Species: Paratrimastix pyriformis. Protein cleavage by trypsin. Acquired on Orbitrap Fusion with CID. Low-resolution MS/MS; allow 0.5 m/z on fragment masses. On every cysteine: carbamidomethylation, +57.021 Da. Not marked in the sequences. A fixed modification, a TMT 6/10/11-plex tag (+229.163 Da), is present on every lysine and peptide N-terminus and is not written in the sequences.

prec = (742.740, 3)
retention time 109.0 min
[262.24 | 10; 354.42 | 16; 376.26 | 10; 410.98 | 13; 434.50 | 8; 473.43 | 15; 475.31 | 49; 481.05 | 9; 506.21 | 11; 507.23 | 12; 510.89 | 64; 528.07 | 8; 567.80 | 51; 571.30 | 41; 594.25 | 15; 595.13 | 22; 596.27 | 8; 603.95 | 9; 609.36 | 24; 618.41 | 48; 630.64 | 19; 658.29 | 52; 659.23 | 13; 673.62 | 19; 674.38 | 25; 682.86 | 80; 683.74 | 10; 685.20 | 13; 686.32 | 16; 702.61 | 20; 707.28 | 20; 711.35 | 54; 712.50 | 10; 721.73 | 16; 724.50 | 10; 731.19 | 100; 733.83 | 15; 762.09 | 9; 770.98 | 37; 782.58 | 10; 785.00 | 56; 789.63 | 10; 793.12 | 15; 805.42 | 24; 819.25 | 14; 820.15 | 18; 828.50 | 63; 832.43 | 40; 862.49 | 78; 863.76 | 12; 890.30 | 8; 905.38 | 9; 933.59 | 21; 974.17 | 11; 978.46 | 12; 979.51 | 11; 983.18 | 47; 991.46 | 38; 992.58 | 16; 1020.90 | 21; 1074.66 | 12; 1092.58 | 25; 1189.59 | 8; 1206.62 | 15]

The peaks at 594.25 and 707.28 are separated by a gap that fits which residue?
Observed difference: 113.03. Matching residue: leucine or isoleucine (L/I). Residue mass: 113.08.

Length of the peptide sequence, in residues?
The peptide is 18 residues long.

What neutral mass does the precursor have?
2225.198 Da, obtained as 3 × (m/z − 1.00728).

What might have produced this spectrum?
#1 NHLLLEANTEGFSPLVSR (prob. 0.99)

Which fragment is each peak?
262.24: y2
571.30: y5
658.29: y6
805.42: y7
862.49: y8
991.46: y9
1092.58: y10
1206.62: y11
603.95: y11(2+)
481.05: b2
594.25: b3
707.28: b4
354.42: b4(2+)
410.98: b5(2+)
475.31: b6(2+)
510.89: b7(2+)
567.80: b8(2+)
618.41: b9(2+)
682.86: b10(2+)
711.35: b11(2+)
785.00: b12(2+)
828.50: b13(2+)
983.18: b16(2+)
609.36: b9-18(2+)
974.17: b16-18(2+)
659.23: y6 isotope
992.58: y9 isotope

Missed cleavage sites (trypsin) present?
No.

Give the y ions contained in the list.
y2, y5, y6, y7, y8, y9, y10 and y11.